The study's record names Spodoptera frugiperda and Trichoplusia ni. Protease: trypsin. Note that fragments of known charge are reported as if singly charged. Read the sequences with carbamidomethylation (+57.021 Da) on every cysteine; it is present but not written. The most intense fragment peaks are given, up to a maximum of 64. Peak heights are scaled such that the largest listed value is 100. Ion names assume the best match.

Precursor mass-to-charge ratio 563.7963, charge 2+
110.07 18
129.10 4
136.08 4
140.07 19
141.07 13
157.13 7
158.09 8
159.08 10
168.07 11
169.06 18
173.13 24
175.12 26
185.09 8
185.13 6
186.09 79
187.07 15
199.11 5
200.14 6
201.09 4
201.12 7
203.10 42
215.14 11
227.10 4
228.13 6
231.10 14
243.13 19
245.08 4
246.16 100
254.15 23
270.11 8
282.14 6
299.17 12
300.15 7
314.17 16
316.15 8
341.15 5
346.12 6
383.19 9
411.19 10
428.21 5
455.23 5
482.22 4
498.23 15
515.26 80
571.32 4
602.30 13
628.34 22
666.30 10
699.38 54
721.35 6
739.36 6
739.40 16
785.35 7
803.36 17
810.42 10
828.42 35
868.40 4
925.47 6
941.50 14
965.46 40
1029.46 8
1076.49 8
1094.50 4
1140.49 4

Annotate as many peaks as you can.
* 175.12 = y1 +R
* 246.16 = y2 +A
* 515.26 = y5 +PGD
* 628.34 = y6 +L
* 699.38 = y7 +A
* 828.42 = y8 +E
* 941.50 = y9 +L
* 186.09 = b2 +AN
* 299.17 = b3 +L
* 428.21 = b4 +E
* 498.23 = y5-NH3
* 169.06 = b2-NH3
* 282.14 = b3-NH3
* 411.19 = b4-NH3
* 482.22 = b5-NH3
* 158.09 = a2
* 157.13 = internal AL-CO
* 159.08 = internal DA-CO
* 185.13 = internal AL
* 187.07 = internal DA
* 200.14 = internal NL-CO
* 201.09 = internal EA
* 215.14 = internal LE-CO
* 228.13 = internal NL
* 243.13 = internal LE
* 270.11 = internal PGD
* 314.17 = internal LEA
* 341.15 = internal PGDA
* 383.19 = internal LPGD

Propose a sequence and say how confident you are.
{"ANLEALPGDAR": "99%"}

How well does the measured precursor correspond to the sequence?
Error +0.2 ppm vs. calculated m/z 563.7962.